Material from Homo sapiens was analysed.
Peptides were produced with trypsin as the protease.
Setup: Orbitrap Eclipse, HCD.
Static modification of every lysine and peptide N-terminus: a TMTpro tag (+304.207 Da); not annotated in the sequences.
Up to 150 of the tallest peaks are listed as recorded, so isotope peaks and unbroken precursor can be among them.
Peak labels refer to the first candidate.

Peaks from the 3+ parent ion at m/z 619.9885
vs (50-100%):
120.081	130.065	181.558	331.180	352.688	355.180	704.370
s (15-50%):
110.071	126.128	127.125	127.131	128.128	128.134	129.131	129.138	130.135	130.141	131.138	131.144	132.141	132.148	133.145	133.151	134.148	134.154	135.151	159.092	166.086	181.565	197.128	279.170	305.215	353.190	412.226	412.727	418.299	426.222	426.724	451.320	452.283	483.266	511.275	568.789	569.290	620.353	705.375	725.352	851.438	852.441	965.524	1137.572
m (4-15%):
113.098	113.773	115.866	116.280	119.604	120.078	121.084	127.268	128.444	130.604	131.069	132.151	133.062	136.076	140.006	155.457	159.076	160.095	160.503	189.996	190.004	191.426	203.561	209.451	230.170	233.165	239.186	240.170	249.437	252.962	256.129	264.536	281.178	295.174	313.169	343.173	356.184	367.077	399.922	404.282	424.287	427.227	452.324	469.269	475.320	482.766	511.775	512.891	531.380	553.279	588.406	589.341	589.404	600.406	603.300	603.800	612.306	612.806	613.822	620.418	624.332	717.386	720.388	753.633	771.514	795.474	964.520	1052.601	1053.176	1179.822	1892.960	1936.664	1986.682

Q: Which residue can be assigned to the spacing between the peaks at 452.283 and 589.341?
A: The interval measures 137.058 and matches histidine (H), residue mass 137.059.

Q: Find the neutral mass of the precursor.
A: Multiplying (m/z − 1.00728) by 3 gives a neutral mass of 1856.944 Da.

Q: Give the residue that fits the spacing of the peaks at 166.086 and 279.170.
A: The interval measures 113.084 and matches leucine or isoleucine (L/I), residue mass 113.084.

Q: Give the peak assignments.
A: 166.086 [y1], 279.170 [y2], 452.283 [b1], 589.341 [b2], 295.174 [b2^2], 704.370 [b3], 352.688 [b3^2], 851.438 [b4], 426.222 [b4^2], 964.520 [b5], 482.766 [b5^2], 511.275 [b6^2], 568.789 [b7^2], 612.306 [b8^2], 603.300 [b8-H2O^2], 424.287 [a1], 110.071 [immonium H], 120.081 [immonium F], 159.092 [immonium W], 305.215 [cleaved tag], 126.128 [tag reporter], 127.125 [tag reporter], 127.131 [tag reporter], 128.128 [tag reporter], 128.134 [tag reporter], 129.131 [tag reporter], 129.138 [tag reporter], 130.135 [tag reporter], 130.141 [tag reporter], 131.138 [tag reporter], 131.144 [tag reporter], 132.141 [tag reporter], 132.148 [tag reporter], 132.151 [tag reporter], 133.145 [tag reporter], 133.151 [tag reporter], 134.148 [tag reporter], 134.154 [tag reporter], 135.151 [tag reporter], 121.084 [immonium F iso1], 160.095 [immonium W iso1], 353.190 [b3^2 iso1], 426.724 [b4^2 iso1], 427.227 [b4^2 iso2], 511.775 [b6^2 iso1], 603.800 [b8-H2O^2 iso1], 612.806 [b8^2 iso1], 705.375 [b3 iso1], 852.441 [b4 iso1]

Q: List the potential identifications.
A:
* FHDFLGDSWGILF - confident